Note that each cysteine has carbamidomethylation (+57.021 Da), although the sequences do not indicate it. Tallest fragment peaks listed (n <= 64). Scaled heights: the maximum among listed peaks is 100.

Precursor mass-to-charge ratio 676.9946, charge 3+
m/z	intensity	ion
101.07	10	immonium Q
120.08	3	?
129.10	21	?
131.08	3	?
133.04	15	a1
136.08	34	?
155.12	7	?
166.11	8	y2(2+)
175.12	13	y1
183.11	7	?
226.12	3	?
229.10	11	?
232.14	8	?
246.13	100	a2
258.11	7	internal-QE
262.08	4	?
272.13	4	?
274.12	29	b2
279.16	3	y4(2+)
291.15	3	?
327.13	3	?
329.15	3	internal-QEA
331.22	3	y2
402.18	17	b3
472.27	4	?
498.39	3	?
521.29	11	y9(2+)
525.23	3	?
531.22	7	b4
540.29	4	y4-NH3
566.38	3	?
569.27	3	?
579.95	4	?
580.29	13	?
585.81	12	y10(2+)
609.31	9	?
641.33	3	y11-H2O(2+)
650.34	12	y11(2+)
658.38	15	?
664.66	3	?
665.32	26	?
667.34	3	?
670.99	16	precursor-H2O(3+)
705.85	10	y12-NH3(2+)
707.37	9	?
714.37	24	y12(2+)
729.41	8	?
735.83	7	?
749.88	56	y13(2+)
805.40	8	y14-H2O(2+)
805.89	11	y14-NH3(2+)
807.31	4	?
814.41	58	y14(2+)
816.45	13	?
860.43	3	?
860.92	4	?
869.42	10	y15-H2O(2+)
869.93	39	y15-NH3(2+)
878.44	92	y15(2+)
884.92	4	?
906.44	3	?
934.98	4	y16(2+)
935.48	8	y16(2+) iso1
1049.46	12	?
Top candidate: CLQEAQEEGNSILPERR (90%)
Elemental formula: C82H137N27O31S
Theoretical neutral mass: 2027.9695 Da
Explained intensity: 69%
Protein: Histone-lysine N-methyltransferase SETD2 (SETD2, Q9BYW2)
Residues: 958-974
Protein's organism: Homo sapiens
Observed mass: 2027.962 Da

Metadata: Sample from Homo sapiens. Sample conditions: strain: HEK293T; medium: DMEM with 10% fetal calf serum and 2 mM glutamine; method: Q Exactive, HCD, label-free. The peptides result from digestion with trypsin. Fragmentation technique: HCD.